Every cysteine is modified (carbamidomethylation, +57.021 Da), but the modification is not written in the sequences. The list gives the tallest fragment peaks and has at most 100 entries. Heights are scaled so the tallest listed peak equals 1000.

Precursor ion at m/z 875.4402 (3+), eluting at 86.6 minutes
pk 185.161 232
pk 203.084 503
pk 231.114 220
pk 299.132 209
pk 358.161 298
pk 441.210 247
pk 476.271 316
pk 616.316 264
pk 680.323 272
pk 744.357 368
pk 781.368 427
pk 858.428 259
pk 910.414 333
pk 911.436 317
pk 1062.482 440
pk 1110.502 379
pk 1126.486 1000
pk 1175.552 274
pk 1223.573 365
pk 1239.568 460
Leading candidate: AMLEDIAILTGGTVISEETGM[Oxidation]SLEK (good, 90%)
Formula: C111H190N26O42S2
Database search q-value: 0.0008
Protein: Chaperonin GroEL (groL, A0A2T5CXS4)
Position in protein: 287-311
Measured neutral mass: 2623.299 Da
Stretches of unproven order: A1-M2, L3-A7, I8-V14, S16-E17, G20-M21, S22-K25
Fragment assignments: b2 203.084, internal-LED 358.161, y4 476.271, y6 680.323, b7 744.357, y7 781.368, y8 910.414, y10-CH4SO 1062.482, y10 1126.486, y11 1239.568

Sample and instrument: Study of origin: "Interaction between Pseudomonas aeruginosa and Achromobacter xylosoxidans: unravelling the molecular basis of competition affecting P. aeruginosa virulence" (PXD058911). The study covers Pseudomonas aeruginosa and Achromobacter xylosoxidans. Proteolytic enzyme: trypsin. The mass spectrometer was Q Exactive HF.